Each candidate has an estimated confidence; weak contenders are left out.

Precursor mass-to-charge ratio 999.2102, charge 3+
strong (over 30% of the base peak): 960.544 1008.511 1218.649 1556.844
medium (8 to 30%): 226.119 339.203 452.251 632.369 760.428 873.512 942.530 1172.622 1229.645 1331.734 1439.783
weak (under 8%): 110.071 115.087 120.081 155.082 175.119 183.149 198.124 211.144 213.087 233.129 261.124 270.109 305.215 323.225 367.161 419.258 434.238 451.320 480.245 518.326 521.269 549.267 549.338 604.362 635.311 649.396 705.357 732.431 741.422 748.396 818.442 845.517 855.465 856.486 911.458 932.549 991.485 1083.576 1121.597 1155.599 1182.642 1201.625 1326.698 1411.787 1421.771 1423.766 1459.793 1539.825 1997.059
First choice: (+304.21)-NVNQLSPDGPLPQLPLPYINSSATR
P(correct): 99%
Formula: C127[13C]7H216N34[15N]2O41; Precursor error: -0.4 ppm; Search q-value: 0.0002; Observed mass: 2994.609 Da; Order not fixed by the main ion series: P7-D8, S22-T24
Interpreted peaks: 175.119 -> y1; 434.238 -> y4; 521.269 -> y5; 635.311 -> y6; 748.396 -> y7; 911.458 -> y8; 1008.511 -> y9; 1121.597 -> y10; 1218.649 -> y11; 1331.734 -> y12; 1459.793 -> y13; 1556.844 -> y14; 1182.642 -> y22^2+; 419.258 -> b1; 518.326 -> b2; 632.369 -> b3; 760.428 -> b4; 873.512 -> b5; 960.544 -> b6; 1172.622 -> b8; 1229.645 -> b9; 1326.698 -> b10; 1439.783 -> b11; 991.485 -> y9-NH3; 1201.625 -> y11-NH3; 1539.825 -> y14-NH3; 856.486 -> b5-NH3; 942.530 -> b6-H2O; 1155.599 -> b8-NH3; 1421.771 -> b11-H2O; 732.431 -> a4; 845.517 -> a5; 932.549 -> a6; 1411.787 -> a11; 155.082 -> internal-GP; 183.149 -> internal-PL-CO; 198.124 -> internal-PQ-CO; 211.144 -> internal-PL; 213.087 -> internal-PD; 226.119 -> internal-PQ; 233.129 -> internal-PY-CO; 261.124 -> internal-PY; 270.109 -> internal-PDG; 339.203 -> internal-LPQ; 367.161 -> internal-PDGP; 480.245 -> internal-PDGPL; 549.338 -> internal-PLPQL; 305.215 -> whole tag

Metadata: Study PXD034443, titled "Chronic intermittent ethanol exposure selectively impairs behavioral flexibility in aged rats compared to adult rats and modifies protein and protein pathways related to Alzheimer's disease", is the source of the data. Origin (species): Rattus norvegicus. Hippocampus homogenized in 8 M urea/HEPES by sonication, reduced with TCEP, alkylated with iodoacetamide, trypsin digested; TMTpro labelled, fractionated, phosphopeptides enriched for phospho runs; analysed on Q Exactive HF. Conditions of this sample: material: hippocampus; time: aged (70 weeks old at start); tmt mix: ethanol gavage and water gavage rats; fraction: 10. enzyme=trypsin. The instrument in this experiment was Q Exactive HF.